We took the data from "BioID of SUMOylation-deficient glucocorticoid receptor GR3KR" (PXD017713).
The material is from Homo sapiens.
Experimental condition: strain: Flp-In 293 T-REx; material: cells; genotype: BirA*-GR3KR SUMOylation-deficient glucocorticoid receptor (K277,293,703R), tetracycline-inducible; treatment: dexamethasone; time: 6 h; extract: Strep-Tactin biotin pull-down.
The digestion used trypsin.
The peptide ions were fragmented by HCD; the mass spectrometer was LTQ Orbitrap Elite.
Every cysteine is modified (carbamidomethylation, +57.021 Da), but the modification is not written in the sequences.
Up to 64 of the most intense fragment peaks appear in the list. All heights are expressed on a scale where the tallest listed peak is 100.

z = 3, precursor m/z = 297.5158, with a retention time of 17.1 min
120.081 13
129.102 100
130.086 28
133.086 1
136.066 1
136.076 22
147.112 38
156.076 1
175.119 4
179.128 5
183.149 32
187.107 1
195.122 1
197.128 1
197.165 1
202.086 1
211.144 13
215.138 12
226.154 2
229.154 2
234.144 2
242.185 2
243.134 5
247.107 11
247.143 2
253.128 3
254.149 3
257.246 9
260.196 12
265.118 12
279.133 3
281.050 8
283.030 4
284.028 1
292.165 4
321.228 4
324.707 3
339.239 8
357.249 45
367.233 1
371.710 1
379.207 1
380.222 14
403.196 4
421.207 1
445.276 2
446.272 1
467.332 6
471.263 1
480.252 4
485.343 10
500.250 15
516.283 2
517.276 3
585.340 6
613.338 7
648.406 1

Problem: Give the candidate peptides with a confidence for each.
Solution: LEYKPIK
Est. probability: 99%

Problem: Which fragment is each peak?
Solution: 129.102 y1-H2O | 130.086 y1-NH3 | 136.076 imm. Y | 147.112 y1 | 179.128 y3^2+ | 183.149 int(PI-CO) | 211.144 int(PI) | 215.138 a2 | 226.154 int(KP) | 242.185 y2-H2O | 243.134 b2 | 260.196 y2 | 292.165 int(YK) | 324.707 y5^2+ | 339.239 y3-H2O | 357.249 y3 | 380.222 y6-H2O^2+ | 403.196 int(EYK-H2O) | 421.207 int(EYK) | 467.332 y4-H2O | 485.343 y4 | 516.283 b4-H2O | 613.338 b5-H2O | 648.406 y5